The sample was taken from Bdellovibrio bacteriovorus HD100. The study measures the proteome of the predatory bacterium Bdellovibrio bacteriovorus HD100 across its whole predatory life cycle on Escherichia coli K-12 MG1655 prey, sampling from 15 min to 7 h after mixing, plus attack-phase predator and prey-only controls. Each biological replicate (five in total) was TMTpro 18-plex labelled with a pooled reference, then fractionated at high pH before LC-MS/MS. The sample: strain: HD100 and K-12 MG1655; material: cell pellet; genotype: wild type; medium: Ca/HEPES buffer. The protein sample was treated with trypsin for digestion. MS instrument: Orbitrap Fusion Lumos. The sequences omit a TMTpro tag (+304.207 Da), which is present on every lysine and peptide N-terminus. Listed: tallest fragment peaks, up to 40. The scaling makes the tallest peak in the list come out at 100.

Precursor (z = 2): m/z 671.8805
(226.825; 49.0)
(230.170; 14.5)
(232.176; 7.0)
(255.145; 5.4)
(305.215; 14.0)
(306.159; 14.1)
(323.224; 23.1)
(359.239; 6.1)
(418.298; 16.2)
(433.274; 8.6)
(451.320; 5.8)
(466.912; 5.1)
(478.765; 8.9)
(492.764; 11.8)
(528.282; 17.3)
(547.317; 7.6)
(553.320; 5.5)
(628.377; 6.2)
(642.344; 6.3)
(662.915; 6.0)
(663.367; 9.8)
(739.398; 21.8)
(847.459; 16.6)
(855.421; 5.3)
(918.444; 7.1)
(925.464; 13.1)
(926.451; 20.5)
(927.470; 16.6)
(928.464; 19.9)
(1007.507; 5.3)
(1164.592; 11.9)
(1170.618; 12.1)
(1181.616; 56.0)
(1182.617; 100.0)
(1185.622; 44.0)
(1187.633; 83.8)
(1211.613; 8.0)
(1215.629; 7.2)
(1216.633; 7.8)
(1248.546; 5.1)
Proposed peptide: IGEWGHAIR, firm
Chemical formula: C55[13C]7H96N16[15N]2O15
Calculated monoisotopic mass: 1341.7478 Da
Backbone bonds with an ion: 6 of 8
Protein match: Transglycosylase SLT domain-containing protein (Bd1220, Q6MNM6)
Species: Bdellovibrio bacteriovorus
Precursor neutral mass: 1341.746 Da
Order not fixed by the main ion series: G2-E3, I8-R9
Assigned peaks:
(226.825; 49.0) "?"
(230.170; 14.5) "?"
(232.176; 7.0) "?"
(255.145; 5.4) "?"
(305.215; 14.0) "intact tag"
(306.159; 14.1) "?"
(323.224; 23.1) "?"
(359.239; 6.1) "y3"
(418.298; 16.2) "b1"
(433.274; 8.6) "?"
(451.320; 5.8) "?"
(466.912; 5.1) "?"
(478.765; 8.9) "?"
(492.764; 11.8) "b6 2+"
(528.282; 17.3) "b7 2+"
(547.317; 7.6) "?"
(553.320; 5.5) "y5"
(628.377; 6.2) "?"
(642.344; 6.3) "?"
(662.915; 6.0) "?"
(663.367; 9.8) "p-NH3 2+"
(739.398; 21.8) "y6"
(847.459; 16.6) "b5"
(855.421; 5.3) "?"
(918.444; 7.1) "?"
(925.464; 13.1) "y8"
(926.451; 20.5) "?"
(927.470; 16.6) "?"
(928.464; 19.9) "?"
(1007.507; 5.3) "?"
(1164.592; 11.9) "?"
(1170.618; 12.1) "?"
(1181.616; 56.0) "?"
(1182.617; 100.0) "?"
(1185.622; 44.0) "?"
(1187.633; 83.8) "?"
(1211.613; 8.0) "?"
(1215.629; 7.2) "?"
(1216.633; 7.8) "?"
(1248.546; 5.1) "?"